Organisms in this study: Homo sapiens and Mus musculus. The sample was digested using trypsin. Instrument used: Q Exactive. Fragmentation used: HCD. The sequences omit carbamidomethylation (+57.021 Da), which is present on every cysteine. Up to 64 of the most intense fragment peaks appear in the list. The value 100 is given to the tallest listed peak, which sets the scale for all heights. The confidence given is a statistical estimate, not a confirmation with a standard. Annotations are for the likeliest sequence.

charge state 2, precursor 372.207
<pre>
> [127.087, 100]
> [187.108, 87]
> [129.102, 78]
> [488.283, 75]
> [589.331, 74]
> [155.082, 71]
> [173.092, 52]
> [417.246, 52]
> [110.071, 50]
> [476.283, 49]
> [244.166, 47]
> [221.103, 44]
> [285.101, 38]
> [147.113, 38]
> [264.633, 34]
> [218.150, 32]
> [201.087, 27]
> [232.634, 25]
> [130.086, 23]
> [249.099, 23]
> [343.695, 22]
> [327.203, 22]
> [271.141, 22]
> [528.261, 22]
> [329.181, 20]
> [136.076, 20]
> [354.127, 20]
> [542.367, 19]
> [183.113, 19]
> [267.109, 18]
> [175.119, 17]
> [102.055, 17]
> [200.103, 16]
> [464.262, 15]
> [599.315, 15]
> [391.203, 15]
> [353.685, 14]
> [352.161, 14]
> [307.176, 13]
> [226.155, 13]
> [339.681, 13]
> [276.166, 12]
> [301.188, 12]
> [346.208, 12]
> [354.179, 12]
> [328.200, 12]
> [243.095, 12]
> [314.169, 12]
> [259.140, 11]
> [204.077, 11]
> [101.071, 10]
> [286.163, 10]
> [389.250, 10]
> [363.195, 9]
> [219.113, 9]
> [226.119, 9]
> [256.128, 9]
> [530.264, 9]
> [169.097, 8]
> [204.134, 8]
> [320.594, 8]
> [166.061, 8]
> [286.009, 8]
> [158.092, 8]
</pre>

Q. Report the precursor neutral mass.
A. A neutral mass of 742.399 Da follows from (m/z − 1.00728) × 2.

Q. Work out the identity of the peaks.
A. 147.113 = y(1) +K | 218.150 = y(2) +A | 346.208 = y(3) +Q | 417.246 = y(4) +A | 488.283 = y(5) +A | 589.331 = y(6) +T | 343.695 = y(7)^2+ +P | 155.082 = b(2) +GP | 256.128 = b(3) +T | 129.102 = y(1)-H2O | 130.086 = y(1)-NH3 | 328.200 = y(3)-H2O | 329.181 = y(3)-NH3 | 286.163 = y(6)-H2O^2+ | 127.087 = a(2) | 271.141 = int(AAQ) | 101.071 = imm Q

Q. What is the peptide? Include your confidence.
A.
- GPTAAQAK (99%)

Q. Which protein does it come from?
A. Endothelial differentiation-related factor 1 (EDF1, O60869, Homo sapiens), residues 16 to 23 (other genes whose proteins hold it: 1).

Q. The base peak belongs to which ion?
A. The ion observed at m/z 127.087 is a(2). It represents the first 2 residues (GP), charge 1+, minus CO.